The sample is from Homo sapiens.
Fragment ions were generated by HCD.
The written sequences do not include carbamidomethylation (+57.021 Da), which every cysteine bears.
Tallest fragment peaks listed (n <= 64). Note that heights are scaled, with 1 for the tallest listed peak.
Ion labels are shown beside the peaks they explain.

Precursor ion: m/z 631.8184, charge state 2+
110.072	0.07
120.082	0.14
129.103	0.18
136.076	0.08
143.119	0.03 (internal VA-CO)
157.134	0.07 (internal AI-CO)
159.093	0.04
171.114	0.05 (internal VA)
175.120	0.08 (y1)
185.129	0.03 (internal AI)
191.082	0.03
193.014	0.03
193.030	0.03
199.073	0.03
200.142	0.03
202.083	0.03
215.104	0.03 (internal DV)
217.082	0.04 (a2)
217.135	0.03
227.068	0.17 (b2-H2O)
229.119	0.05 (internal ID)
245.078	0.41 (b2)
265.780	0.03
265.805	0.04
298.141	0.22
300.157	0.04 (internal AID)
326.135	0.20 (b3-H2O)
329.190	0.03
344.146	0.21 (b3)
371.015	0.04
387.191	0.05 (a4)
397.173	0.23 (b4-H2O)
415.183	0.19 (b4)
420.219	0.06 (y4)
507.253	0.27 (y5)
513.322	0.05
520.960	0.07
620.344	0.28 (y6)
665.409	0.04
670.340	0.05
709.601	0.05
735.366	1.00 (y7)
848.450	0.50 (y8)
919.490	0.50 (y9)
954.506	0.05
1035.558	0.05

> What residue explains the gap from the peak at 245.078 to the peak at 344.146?
The residue matching the gap of 99.068 is valine (V), residue mass 99.068.

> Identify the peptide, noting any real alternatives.
EDVAIDLSSSAR (confidence 0.99)

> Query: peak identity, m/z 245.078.
At m/z 245.078: b2, corresponding to the first 2 residues (ED), charge 1+.